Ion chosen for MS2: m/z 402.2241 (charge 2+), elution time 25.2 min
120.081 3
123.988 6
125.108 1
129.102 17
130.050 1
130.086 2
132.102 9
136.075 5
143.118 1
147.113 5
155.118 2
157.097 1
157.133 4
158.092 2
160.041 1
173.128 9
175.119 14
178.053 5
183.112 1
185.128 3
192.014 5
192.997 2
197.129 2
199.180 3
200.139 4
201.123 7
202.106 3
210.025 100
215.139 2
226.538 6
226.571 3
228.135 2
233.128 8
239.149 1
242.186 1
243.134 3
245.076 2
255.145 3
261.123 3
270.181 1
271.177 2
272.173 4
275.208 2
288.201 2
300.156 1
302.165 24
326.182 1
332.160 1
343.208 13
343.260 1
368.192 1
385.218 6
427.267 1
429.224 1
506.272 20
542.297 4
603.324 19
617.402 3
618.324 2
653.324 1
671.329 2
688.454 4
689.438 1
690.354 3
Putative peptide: LSPYAPR (almost certain)
Precursor mass error: -0.1 ppm
Bonds covered: 6 of 6
From protein: Polyribonucleotide nucleotidyltransferase (pnp, A0ABX5QTR9)
Residues: 553-559
Organism: Fervidobacterium changbaicum
Termini: one end was not made by the enzyme
Order taken from the database: none
Matched peaks: 136.075 imm Y; 158.092 y(1)-17; 173.128 a(2); 175.119 y(1); 183.112 b(2)-18; 201.123 b(2); 255.145 y(2)-17; 270.181 a(3); 272.173 y(2); 302.165 y(5)^2; 326.182 y(3)-17; 332.160 int(PYA); 343.208 y(3); 506.272 y(4); 603.324 y(5); 690.354 y(6)

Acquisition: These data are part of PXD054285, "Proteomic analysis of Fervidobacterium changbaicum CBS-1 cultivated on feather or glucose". organism=Fervidobacterium changbaicum. Recorded for this sample: strain: CBS-1; genome: CP026721. Peptides were generated by digestion with trypsin. The spectra were recorded on Orbitrap Exploris 480.